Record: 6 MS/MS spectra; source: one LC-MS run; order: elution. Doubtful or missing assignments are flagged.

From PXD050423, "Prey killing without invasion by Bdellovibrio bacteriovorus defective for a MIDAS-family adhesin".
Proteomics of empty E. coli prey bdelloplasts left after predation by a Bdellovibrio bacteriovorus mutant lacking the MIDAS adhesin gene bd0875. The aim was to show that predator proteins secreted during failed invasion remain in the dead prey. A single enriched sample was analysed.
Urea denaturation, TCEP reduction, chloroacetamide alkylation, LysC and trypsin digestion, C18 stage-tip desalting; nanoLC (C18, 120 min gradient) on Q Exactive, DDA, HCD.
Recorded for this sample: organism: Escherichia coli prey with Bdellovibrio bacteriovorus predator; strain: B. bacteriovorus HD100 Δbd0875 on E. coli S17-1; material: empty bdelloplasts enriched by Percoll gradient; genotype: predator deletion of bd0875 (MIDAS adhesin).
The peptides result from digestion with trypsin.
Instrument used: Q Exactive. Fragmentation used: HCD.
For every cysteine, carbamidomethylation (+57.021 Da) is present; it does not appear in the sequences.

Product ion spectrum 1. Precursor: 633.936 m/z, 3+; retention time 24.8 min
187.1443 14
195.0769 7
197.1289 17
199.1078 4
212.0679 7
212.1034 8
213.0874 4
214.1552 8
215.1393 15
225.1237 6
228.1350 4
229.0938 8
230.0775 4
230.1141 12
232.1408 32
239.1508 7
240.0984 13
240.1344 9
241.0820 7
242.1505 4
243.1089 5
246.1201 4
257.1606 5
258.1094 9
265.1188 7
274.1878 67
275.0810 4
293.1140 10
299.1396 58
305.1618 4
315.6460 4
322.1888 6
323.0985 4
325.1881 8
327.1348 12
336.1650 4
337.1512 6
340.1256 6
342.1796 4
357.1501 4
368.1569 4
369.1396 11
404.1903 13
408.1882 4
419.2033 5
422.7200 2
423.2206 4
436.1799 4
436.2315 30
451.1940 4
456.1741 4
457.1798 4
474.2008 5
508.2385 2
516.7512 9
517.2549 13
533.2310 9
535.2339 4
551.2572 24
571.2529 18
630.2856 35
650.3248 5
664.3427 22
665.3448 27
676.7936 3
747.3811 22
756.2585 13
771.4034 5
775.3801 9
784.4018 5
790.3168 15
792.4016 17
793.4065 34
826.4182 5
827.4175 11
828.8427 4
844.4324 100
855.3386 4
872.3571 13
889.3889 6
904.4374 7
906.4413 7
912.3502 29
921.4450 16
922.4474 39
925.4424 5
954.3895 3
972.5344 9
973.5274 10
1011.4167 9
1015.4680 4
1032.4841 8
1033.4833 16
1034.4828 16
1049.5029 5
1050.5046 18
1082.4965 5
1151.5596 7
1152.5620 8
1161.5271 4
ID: GVSGSCNIDVVCPEGDGR, carrying a sodium ion in place of a proton (+21.982 Da) at an undetermined site
Probability correct: 90%
Neutral mass: 1898.786 Da
Labelled peaks:
232.1408  y2
404.1903  y4
533.2310  y5
630.2856  y6
315.6460  y6²⁺
790.3168  y7
889.3889  y8
676.7936  y12²⁺
828.8427  y15²⁺
872.3571  y16²⁺
912.3502  b9
1011.4167  b10

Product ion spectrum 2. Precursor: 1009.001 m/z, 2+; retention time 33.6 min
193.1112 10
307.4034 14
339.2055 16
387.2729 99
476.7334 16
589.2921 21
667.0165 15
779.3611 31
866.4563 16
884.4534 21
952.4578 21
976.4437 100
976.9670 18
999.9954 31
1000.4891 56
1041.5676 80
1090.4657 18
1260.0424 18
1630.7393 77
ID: LPQVEGTGGDVQPSQDLVR with a sodium ion in place of a proton (+21.982 Da); the site is not settled
Probability correct: 40%
Neutral mass: 2015.987 Da
Labelled peaks:
387.2729  y3
1041.5676  y9
952.4578  y18²⁺
339.2055  b3
589.2921  b5
976.4437  b10
1630.7393  b16
999.9954  prec-H2O²⁺
1000.4891  prec-NH3²⁺

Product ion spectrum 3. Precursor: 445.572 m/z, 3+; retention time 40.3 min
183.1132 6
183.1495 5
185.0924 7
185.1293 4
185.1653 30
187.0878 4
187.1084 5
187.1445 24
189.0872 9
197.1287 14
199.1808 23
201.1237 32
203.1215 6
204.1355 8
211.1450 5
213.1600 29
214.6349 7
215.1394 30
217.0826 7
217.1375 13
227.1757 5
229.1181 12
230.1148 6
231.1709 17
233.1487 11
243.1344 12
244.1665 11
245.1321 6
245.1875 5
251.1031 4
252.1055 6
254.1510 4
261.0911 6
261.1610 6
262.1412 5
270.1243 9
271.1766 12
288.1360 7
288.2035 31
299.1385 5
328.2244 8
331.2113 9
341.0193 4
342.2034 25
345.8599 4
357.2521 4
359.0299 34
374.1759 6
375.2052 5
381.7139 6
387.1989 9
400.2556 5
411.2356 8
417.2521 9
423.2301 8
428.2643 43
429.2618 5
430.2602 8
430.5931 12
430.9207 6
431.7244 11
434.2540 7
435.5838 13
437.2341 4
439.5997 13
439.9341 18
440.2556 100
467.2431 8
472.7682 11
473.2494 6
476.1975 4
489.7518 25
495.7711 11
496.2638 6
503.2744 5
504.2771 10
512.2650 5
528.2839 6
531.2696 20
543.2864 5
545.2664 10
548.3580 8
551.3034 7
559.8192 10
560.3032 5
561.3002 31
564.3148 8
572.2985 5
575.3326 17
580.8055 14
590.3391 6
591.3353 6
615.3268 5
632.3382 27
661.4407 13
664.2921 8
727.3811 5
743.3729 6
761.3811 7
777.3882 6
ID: VLEMVEAGSELR via the M+2 peak
Probability correct: 90%
Neutral mass: 1333.694 Da (M+2 peak)
Labelled peaks:
288.2035  y2
504.2771  y4
561.3002  y5
632.3382  y6
761.3811  y7
213.1600  b2
342.2034  b3
473.2494  b4
271.1766  y2-NH3
543.2864  y5-H2O
743.3729  y7-H2O
185.1653  a2

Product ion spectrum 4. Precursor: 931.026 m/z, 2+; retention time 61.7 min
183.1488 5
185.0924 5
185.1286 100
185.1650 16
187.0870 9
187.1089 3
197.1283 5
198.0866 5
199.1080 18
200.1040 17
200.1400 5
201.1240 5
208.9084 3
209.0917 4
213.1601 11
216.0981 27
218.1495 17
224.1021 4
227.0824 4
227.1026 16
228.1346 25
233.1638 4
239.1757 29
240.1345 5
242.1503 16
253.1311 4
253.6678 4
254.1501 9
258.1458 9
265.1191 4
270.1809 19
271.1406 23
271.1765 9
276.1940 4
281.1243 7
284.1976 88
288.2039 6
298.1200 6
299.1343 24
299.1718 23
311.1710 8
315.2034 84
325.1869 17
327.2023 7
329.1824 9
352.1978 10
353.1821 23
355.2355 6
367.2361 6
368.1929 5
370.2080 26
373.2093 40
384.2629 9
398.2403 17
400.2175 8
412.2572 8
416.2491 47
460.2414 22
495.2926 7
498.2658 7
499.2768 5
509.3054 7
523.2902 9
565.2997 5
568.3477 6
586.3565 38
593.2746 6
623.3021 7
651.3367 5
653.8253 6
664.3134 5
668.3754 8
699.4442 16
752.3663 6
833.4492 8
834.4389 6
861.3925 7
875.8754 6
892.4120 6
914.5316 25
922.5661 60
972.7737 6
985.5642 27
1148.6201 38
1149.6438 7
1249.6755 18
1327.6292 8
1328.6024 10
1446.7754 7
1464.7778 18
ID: LAVINTTYASQIGLTPAK
Probability correct: 99%
Neutral mass: 1860.037 Da
Labelled peaks:
218.1495  y2
315.2034  y3
416.2491  y4
586.3565  y6
699.4442  y7
914.5316  y9
985.5642  y10
1148.6201  y11
1249.6755  y12
1464.7778  y14
185.1286  b2
284.1976  b3
200.1400  y2-H2O
201.1240  y2-NH3
398.2403  y4-H2O
568.3477  y6-H2O
1446.7754  y14-H2O
185.1650  internal VI-CO
198.0866  internal NT-H2O
199.1080  internal TP
213.1601  internal VI
216.0981  internal NT
228.1346  internal IN
242.1503  internal QI
265.1191  internal TY
299.1718  internal QIG
311.1710  internal INT-H2O
327.2023  internal VIN
329.1824  internal INT
400.2175  internal ASQI
412.2572  internal QIGL

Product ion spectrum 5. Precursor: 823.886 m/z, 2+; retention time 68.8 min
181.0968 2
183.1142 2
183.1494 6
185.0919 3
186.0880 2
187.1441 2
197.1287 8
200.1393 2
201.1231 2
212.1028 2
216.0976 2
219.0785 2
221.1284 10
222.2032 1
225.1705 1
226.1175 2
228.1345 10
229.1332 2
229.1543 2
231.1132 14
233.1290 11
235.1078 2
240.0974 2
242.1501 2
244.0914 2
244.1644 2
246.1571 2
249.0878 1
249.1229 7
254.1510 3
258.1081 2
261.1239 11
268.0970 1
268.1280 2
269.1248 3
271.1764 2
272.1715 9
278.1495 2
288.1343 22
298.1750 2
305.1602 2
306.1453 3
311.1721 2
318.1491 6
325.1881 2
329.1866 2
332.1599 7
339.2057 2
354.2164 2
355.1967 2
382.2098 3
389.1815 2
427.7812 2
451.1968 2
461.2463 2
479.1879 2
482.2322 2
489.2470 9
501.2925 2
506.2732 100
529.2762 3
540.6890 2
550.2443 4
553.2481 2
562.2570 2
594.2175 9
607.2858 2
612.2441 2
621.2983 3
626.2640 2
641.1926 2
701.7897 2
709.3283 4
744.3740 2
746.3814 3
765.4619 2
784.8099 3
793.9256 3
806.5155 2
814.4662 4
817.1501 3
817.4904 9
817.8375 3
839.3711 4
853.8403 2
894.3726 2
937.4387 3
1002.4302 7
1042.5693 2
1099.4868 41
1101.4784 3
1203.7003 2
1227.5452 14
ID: not identified
Neutral mass: 1645.757 Da

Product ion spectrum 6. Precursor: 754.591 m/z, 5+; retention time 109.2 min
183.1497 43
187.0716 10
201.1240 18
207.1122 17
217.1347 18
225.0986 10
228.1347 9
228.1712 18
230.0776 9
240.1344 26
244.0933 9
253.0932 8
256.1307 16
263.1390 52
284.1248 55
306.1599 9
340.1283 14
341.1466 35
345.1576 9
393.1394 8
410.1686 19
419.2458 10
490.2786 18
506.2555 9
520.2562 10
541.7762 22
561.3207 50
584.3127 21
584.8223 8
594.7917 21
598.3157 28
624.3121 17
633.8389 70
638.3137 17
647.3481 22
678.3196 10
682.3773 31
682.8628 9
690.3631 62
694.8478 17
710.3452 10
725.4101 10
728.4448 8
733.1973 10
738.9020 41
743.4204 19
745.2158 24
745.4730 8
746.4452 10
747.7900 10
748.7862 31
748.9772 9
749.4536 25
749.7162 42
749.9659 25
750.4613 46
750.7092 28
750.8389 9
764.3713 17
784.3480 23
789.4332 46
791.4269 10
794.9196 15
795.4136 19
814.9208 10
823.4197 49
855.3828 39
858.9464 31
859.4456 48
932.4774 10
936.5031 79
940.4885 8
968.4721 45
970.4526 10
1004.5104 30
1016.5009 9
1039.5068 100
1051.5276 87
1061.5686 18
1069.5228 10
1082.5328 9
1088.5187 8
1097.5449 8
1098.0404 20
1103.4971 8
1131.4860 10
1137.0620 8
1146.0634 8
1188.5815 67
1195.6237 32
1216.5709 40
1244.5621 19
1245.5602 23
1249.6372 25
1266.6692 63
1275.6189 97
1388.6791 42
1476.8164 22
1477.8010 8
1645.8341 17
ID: VKPFIEHCALAPLPGEGSFAGSILSHDFVEAALMR via the M+2 peak
Probability correct: 99%
Neutral mass: 3767.919 Da (M+2 peak)
Labelled peaks:
306.1599  y2
419.2458  y3
490.2786  y4
561.3207  y5
690.3631  y6
789.4332  y7
936.5031  y8
1051.5276  y9
1188.5815  y10
594.7917  y10²⁺
1275.6189  y11
638.3137  y11²⁺
1388.6791  y12
694.8478  y12²⁺
794.9196  y14²⁺
1645.8341  y15
823.4197  y15²⁺
858.9464  y16²⁺
932.4774  y17²⁺
1004.5104  y19²⁺
1097.5449  y21²⁺
1146.0634  y22²⁺
764.3713  y22³⁺
228.1712  b2
506.2555  b8²⁺
1082.5328  b9
541.7762  b9²⁺
1195.6237  b10
598.3157  b10²⁺
1266.6692  b11
633.8389  b11²⁺
1476.8164  b13
738.9020  b13²⁺
1069.5228  b30³⁺
814.9208  y15-NH3²⁺
1088.5187  y21-H2O²⁺
1137.0620  y22-H2O²⁺
228.1347  b4-NH3²⁺
1249.6372  b11-NH3
187.0716  internal GE
201.1240  internal SI
225.0986  internal SH
244.0933  internal GEG
253.0932  internal HD
284.1248  internal PGE
340.1283  internal SHD
341.1466  internal PGEG
345.1576  internal CAL
624.3121  internal PFIEH
784.3480  internal PFIEHC
859.4456  y16²⁺ iso1
1098.0404  y21²⁺ iso1